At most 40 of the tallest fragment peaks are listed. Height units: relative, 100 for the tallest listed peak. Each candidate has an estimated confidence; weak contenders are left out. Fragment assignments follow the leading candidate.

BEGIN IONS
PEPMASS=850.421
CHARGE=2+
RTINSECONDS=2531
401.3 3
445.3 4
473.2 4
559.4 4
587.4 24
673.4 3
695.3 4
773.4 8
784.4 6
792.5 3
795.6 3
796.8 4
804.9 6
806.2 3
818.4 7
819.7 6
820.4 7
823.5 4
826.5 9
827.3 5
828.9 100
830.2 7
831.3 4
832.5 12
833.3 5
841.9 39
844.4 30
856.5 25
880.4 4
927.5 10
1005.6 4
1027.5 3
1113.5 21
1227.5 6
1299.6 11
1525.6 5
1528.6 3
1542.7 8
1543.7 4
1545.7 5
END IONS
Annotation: 773.4 y7; 844.4 y8 +A; 1113.5 y11 +PGD; 1227.5 y12 +N; 473.2 b2 +[+229.1629]-GW; 587.4 b3 +N; 856.5 b6 +PGD; 927.5 b7 +A; 1525.6 b13; 826.5 y8-H2O; 445.3 a2; 559.4 a3; 841.9 precursor-H2O++
ID: [+229.1629]-GWNPGDAPQTSQGR
Posterior probability: 90%
Calculated monoisotopic mass: 1698.8277 Da; Source protein: Zinc finger protein 276 (ZNF276, Q8N554); Position in protein: 276-289; Taxon: Homo sapiens; Order not shown by the fragments: G1-W2, P4-D6, P8-G13

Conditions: Sample organism: Homo sapiens. Recorded for this sample: fraction: 18. Digest: trypsin. Fragment spectra were generated by CID and measured on Orbitrap Fusion Lumos. Fragments were measured at unit resolution, so match them within 0.5 m/z.